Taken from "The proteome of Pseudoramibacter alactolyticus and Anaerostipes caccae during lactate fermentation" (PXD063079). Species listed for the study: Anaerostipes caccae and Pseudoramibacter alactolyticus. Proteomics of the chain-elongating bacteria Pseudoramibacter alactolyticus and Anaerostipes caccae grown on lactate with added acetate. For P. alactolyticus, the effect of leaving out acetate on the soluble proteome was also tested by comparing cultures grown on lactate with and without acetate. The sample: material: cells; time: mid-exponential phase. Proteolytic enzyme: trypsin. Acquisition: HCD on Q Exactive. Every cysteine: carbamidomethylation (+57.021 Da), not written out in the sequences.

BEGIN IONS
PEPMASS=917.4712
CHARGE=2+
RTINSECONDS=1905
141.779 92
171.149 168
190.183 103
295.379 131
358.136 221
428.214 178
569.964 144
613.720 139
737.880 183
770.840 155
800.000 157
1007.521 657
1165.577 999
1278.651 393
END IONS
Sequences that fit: {"VVNDQIGTPTYTADLAR": "good"}
PTMs: none; Molecular formula: C79H128N22O28; Calculated mass: 1832.9268 Da; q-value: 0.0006; Observed mass: 1832.928 Da; Order not fixed by the main ion series: V1-D4, G7-T8, P9-R17
Fragment ions:
mz,ion
171.149,a(2)
358.136,internal-NDQ
428.214,b(4)
1007.521,y(9)
1165.577,y(11)
1278.651,y(12)